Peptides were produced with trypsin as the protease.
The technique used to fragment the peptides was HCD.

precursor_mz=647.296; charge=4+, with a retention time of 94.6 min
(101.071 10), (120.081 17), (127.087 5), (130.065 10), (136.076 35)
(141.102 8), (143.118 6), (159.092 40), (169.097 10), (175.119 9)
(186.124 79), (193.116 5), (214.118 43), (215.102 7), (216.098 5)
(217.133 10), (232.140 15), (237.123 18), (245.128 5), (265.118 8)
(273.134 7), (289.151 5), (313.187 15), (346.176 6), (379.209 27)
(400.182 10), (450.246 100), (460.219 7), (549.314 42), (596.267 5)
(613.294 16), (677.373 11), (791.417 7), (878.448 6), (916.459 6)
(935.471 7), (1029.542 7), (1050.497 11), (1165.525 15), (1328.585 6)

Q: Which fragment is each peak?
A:
immonium Q 101.07
immonium F 120.08
immonium Y 136.08
immonium W 159.09
y1 175.12
a2 186.12
b2 214.12
VD internal 215.10
TN internal 216.10
PF-CO internal 217.13
y2 232.14
PF internal 245.13
b3 313.19
PFT internal 346.18
y3 379.21
VDGQ internal 400.18
y4 450.25
PFTN internal 460.22
y5 549.31
b6-NH3 596.27
b6 613.29
y6 677.37
y7 791.42
y8 878.45
y9 935.47
y10 1050.50
y11 1165.53
y12 1328.59

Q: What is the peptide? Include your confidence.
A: NVVDGQPFTNWYDN[+0.9840]GSNQVAFGR, 99%

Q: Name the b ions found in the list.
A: b2, b3 and b6.